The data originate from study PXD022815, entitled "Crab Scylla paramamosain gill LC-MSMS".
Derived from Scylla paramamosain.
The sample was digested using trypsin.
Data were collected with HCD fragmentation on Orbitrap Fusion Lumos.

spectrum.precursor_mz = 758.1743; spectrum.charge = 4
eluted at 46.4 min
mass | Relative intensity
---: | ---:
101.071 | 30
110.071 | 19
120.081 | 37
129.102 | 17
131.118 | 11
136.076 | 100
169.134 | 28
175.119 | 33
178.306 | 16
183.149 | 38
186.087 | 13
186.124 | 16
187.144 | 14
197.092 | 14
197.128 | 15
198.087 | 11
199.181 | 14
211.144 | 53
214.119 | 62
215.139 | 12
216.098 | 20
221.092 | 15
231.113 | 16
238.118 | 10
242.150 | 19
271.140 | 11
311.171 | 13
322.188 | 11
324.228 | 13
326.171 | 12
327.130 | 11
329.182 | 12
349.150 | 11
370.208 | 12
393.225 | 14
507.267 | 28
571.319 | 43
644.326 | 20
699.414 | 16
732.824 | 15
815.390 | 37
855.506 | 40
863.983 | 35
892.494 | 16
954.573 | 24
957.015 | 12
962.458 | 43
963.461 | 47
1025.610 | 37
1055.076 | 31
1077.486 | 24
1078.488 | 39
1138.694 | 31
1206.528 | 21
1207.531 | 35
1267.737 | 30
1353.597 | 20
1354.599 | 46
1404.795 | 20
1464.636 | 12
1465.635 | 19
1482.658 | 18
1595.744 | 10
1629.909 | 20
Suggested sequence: VNVGVEPLLPVEGPPQHEIAVGVKPEVAR, almost certain
PTMs: none
Molecular formula: C137H225N37O40
Calculated mass: 3028.6710 Da
Backbone bonds with an ion: 16 of 28
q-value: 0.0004
Source protein: Uncharacterized protein (O3P69_001534, A0AAW0UY49)
Protein positions: 180-208
Species: Scylla paramamosain
Neutral mass: 3028.668 Da
Peak annotations: 101.071 Q immonium, 110.071 H immonium, 175.119 y1, 186.124 a2, 197.092 b2-17, 214.119 b2, 271.140 internal NVG, 324.228 internal PLL, 326.171 internal VEP, 370.208 b4, 571.319 y5, 699.414 y6, 855.506 y8, 863.983 y16^2, 892.494 y17^2, 954.573 y9, 957.015 y18^2, 1025.610 y10, 1055.076 y20^2, 1138.694 y11, 1267.737 y12, 1404.795 y13, 1629.909 y15